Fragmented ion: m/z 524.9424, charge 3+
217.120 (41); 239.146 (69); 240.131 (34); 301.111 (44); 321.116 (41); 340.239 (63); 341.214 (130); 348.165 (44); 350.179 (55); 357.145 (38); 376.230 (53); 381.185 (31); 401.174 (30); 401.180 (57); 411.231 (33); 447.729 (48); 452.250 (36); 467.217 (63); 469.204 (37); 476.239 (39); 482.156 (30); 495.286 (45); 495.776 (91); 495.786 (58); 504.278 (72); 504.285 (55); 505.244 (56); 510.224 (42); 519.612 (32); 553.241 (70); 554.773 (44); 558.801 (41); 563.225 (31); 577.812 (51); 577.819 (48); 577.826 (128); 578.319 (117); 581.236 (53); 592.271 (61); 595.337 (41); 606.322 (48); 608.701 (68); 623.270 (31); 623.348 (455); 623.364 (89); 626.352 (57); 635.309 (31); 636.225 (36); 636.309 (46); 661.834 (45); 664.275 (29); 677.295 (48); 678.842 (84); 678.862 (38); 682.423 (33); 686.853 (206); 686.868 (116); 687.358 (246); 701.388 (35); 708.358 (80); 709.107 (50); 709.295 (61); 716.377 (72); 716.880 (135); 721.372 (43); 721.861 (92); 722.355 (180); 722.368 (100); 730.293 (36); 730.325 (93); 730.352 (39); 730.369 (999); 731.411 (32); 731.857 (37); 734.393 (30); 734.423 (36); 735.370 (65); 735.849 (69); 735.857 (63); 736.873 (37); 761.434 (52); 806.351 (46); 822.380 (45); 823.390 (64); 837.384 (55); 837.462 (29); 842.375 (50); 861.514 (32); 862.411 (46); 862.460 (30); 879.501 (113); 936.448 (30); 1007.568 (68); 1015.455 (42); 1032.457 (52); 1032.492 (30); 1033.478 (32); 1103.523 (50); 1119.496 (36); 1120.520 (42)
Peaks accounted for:
y(3) +PPK	341.214
y(6) +PGQ	623.348
y(7)^2+ +K	376.230
y(8) +Q	879.501
y(9) +Q	1007.568
y(9)^2+	504.285
y(10)^2+ +F	577.819
y(11)^2+ +W(diox)	686.853
y(12)^2+ +S	730.369
b(6)	822.380
y(4)-NH3	452.250
y(6)-NH3	606.322
y(7)-NH3	734.423
y(9)-NH3^2+	495.776
y(12)-H2O^2+	721.372
y(12)-NH3^2+	721.861
b(3)-H2O	401.180
b(5)-NH3	677.295
QKPG internal	411.231
SW(diox)FQ internal	581.236
y(11)^2+ isotope	687.358
y(12)-NH3^2+ isotope	722.368
Proposed sequence: LSW(diox)FQQKPGQPPK [probable, 90%]
PTMs: dioxidation on W3; Theoretical neutral mass: 1571.8096 Da; Intensity explained: 42%; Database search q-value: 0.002; Precursor neutral mass: 1571.805 Da; Order taken from the database: P8-Q10, P11-K13

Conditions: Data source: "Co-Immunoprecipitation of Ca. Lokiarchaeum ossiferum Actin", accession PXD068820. Source species: Candidatus Lokiarchaeum ossiferum. Sample conditions: material: formaldehyde-crosslinked cell lysate; treatment: anti-Lokiactin antibody pull-down; extract: immunoprecipitation, on-bead digest. The proteins underwent trypsin digestion. Recorded on timsTOF HT.